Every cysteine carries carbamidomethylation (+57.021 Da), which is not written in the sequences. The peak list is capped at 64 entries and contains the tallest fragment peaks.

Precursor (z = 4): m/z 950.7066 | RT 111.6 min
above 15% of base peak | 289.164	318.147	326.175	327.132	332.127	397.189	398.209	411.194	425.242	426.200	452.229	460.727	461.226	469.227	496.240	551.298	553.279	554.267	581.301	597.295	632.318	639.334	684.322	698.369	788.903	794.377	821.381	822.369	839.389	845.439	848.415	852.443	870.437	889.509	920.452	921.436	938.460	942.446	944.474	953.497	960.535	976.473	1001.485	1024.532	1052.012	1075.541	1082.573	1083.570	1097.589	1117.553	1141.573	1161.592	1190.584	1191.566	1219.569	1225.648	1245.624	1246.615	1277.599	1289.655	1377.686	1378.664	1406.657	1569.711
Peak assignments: y3 +M[+15.9949]FR (469.23); y5 +GI (639.33); y7 +NV (852.44); y8 +T (953.50); y9 +A (1024.53); y10 +H (1161.59); y10++ (581.30); y11 +Q (1289.66); y14++ +SSL (788.90); y15++ +Y (870.44); y17++ +DF (1001.49); y18++ +T (1052.01); y20+++ +DY (794.38); y21++ +G (1219.57); b7 (839.39); b8 +V (938.46); b11++ +PVE (632.32); y9-CH4SO (960.54); y10-CH4SO (1097.59); y11-CH4SO (1225.65); b3-NH3 (327.13); b4-NH3 (426.20); b5-H2O (553.28); b5-NH3 (554.27); b6-H2O (684.32); b7-H2O (821.38); b7-NH3 (822.37); b7-H2O++ (411.19); b8-H2O (920.45); b8-NH3 (921.44); b8-H2O++ (460.73); b8-NH3++ (461.23); b10-NH3 (1117.55); b11-H2O (1245.62); int(PVE) (326.18); int(VPVE) (425.24); int(VQMH) (496.24); int(PVEVGD) (597.30)
Match: QTNVQMHVPVEVGDYTDFYSSLQHATNVGIM[+15.9949]FR
Match confidence: very high, 99%
Calculated monoisotopic mass: 3798.7770 Da
Mass error: +5.3 ppm
Explained intensity: 61%
Bonds covered: 16 of 32
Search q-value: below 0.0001
Protein match: Fumarylacetoacetase (693082, Q2F699)
Position in protein: 111-143
Stretches of unproven order: Q1-H7, P9-E11, D14-Y15, D17-F18, S20-L22, N27-V28, G29-I30, M31-R33

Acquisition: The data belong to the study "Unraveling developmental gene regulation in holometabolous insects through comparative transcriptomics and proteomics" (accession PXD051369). Organism of origin: Bombyx mori. Sample details: material: whole animal; time: egg, freshly laid (white); stage: egg. Enzyme used for proteolysis: trypsin. Acquisition details: instrument Orbitrap Exploris 480, fragmentation HCD.